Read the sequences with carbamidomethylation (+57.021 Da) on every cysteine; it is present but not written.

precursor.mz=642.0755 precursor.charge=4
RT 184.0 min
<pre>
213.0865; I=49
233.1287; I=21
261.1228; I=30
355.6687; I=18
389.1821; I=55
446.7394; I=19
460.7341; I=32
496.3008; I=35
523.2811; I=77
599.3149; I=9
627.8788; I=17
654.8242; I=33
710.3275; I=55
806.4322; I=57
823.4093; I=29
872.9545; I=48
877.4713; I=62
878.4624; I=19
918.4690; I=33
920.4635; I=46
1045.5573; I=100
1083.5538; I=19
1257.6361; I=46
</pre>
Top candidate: PTCTLHPLPYQPDPAAYFAHLR
Reliability: very likely
Chemical formula: C119H173N31O31S | Intensity explained: 83% | Bonds covered: 7 of 21 | Protein: aminodeoxychorismate synthase (pabB, Q88KG1) | Protein's organism: Pseudomonas putida | Order not fixed by the main ion series: P1-H6, P7-L8, P9-Q11, P12-D13, P14-A15, Y17-F18, A19-R22
Annotation:
- internal PD, 213.0865
- internal PY-CO, 233.1287
- internal PY, 261.1228
- b6^2, 355.6687
- internal PYQ, 389.1821
- b8^2, 460.7341
- y4, 496.3008
- y9^2, 523.2811
- internal PLPYQ, 599.3149
- b11^2, 654.8242
- b6, 710.3275
- y6, 806.4322
- y14^2, 823.4093
- y7, 877.4713
- b8, 920.4635
- y9, 1045.5573
- y11, 1257.6361

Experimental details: This one is from Pseudomonas putida KT2440. Conditions of this sample: strain: PaW85 (KT2440 isogenic); material: whole cells; genotype: wild type; medium: M9 glucose + casamino acids; time: mid-log phase. Protein cleavage by trypsin. MS instrument: LTQ Orbitrap XL.